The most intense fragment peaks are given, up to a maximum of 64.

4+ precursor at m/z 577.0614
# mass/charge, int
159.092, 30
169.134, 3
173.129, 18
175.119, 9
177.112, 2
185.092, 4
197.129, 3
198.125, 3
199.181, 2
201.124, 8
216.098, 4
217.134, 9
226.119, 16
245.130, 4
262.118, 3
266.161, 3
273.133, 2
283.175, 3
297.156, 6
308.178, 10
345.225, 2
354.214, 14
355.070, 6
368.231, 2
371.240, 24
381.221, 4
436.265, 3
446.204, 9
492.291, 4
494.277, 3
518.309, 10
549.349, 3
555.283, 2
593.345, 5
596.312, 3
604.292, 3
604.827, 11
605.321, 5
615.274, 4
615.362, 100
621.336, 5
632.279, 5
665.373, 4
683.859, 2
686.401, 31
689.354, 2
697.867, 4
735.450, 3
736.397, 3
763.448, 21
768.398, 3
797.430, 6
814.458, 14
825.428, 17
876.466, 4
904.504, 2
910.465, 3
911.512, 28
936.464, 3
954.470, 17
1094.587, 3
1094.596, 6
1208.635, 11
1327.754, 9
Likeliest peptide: AVHKLDVPSFNWPQAPFPVR
Certainty: 0.99
PTMs: none; Chemical formula: C110H161N29O26; Precursor mass error: -0.1 ppm; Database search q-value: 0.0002; Source protein: 4-aminobutyrate aminotransferase (BJF96_g9582, A0A2J8CPC2); Protein's organism: Verticillium dahliae; Residues the ladder does not order: A1-K4, D6-V7, P8-F10, P18-V19
Annotated peaks: 615.362 y5, 686.401 y6, 159.092 Imm-W, 911.512 y8, 371.240 y3, 763.448 b7, 226.119 PQ internal, 354.214 y3-NH3, 814.458 y7, 604.827 b11++, 1208.635 b11, 518.309 y4, 446.204 PSFN internal, 217.134 PF-CO internal, 175.119 y1, 297.156 PQA internal, 797.430 y7-NH3, 1094.596 b10, 632.279 PSFNW internal, 245.130 PF internal, 697.867 b12++, 185.092 PS internal, 596.312 b11-NH3++, 549.349 b5, 436.265 b4, 197.129 VP internal, 262.118 FN internal, 266.161 HK internal, 169.134 VP-CO internal, 198.125 PQ-CO internal, 735.450 a7, 689.354 b12-NH3++

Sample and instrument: Sampled organism(s): Verticillium dahliae JR2. The protease used was trypsin. Data were collected on Q Exactive HF. Processing: isotope clusters collapsed and converted to charge 1; other peaks left as measured.